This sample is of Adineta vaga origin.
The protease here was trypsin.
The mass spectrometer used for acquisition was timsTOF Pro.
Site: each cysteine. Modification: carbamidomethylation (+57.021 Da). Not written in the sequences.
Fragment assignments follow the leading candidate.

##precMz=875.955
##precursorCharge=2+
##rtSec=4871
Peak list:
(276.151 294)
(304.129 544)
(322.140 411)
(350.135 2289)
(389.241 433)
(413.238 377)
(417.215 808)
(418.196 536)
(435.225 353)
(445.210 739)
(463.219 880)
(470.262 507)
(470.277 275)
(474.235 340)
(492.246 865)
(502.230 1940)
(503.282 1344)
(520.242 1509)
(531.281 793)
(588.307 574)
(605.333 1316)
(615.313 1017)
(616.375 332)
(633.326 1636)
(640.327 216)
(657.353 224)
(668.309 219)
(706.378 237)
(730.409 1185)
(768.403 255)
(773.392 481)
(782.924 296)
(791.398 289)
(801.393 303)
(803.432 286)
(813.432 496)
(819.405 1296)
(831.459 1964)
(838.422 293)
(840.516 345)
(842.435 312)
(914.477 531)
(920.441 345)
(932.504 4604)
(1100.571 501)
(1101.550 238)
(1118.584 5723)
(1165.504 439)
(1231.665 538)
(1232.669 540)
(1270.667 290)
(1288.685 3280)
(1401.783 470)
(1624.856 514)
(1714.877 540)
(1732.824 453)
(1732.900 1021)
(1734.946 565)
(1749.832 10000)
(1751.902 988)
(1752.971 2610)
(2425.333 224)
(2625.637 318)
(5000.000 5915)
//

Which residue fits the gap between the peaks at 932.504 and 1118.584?
A gap of 186.080 fits tryptophan (W), residue mass 186.079.

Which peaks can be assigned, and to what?
y2 at 276.151 | a3 at 322.140 | b3 at 350.135 | y3 at 389.241 | a4 at 435.225 | b4-H2O at 445.210 | b4 at 463.219 | LNLE internal at 470.262 | LGLW internal at 470.277 | a5 at 492.246 | b5-H2O at 502.230 | y4 at 503.282 | b5 at 520.242 | a6 at 605.333 | b6-H2O at 615.313 | y5 at 616.375 | b6 at 633.326 | y6 at 730.409 | y13²⁺ at 782.924 | b7-H2O at 801.393 | b7 at 819.405 | y7 at 831.459 | b8 at 920.441 | y8 at 932.504 | y9-H2O at 1100.571 | y9-NH3 at 1101.550 | y9 at 1118.584 | y10 at 1231.665 | y10+i at 1232.669 | y11-H2O at 1270.667 | y11 at 1288.685 | y12 at 1401.783

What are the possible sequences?
EGYLGLWTTNLNLEK (high)

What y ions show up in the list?
y2, y3, y4, y5, y6, y7, y8, y9, y10, y11, y12 and y13.

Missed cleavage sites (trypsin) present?
None present.